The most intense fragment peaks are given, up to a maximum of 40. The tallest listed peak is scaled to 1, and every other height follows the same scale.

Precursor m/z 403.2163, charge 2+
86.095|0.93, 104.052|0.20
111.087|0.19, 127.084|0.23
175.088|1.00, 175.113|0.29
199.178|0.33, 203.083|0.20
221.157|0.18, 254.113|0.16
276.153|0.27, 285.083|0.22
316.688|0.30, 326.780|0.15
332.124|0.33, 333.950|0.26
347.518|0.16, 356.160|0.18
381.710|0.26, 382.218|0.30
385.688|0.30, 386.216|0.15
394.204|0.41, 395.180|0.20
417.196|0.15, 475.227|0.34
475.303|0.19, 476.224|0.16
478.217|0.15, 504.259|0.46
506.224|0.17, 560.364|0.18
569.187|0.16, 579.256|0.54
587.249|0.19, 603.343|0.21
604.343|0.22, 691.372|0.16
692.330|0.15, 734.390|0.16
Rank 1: unknown
Neutral mass: 804.418 Da

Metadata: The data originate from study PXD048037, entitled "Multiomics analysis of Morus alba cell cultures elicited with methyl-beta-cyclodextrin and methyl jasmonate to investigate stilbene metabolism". Derived from Morus alba. Sample conditions: material: suspension culture cells; extract: total protein, phenol extraction, tryptic digest. Digest: trypsin. Run on 6550 iFunnel Q-TOF LC/MS, fragmented with CID.